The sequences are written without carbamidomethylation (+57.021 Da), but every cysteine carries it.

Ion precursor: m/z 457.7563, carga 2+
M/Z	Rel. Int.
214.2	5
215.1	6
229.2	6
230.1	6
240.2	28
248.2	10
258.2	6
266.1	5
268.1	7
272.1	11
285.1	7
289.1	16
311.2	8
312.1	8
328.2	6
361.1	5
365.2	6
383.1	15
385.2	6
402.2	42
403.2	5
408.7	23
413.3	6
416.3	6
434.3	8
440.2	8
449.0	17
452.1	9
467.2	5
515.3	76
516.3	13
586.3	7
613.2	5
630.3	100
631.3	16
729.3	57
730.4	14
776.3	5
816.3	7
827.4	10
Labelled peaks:
- y4++, 258.2
- b3-NH3, 268.1
- y2-NH3, 272.1
- b3, 285.1
- y2, 289.1
- y6++, 365.2
- b4-NH3, 383.1
- y3-NH3, 385.2
- y3, 402.2
- y3 isotope, 403.2
- parent-H2O++, 449.0
- y4, 515.3
- y4 isotope, 516.3
- y5, 630.3
- y5 isotope, 631.3
- y6, 729.3
- y6 isotope, 730.4
Best match: ANVDLLNR
Match confidence: 99%
Elemental formula: C38H67N13O13
Calculated mass: 913.4981 Da
Precursor error: -0.1 ppm
Intensity explained: 68%
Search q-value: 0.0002
Source protein: Uncharacterized metallophosphoesterase YunD (yunD, O32133)
Location: 64-71
Taxon: Bacillus subtilis
Measured neutral mass: 913.498 Da

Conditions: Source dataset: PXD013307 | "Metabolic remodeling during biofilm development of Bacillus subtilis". Species: Bacillus subtilis subsp. subtilis NCIB 3610 = ATCC 6051 = DSM 10. Sample conditions: strain: NCIB 3610; material: pellicle biofilm cells; time: 32 h. Digestion protease: trypsin. Fragmentation used: HCD. Fragment masses are of low resolution, good to about 0.5 m/z.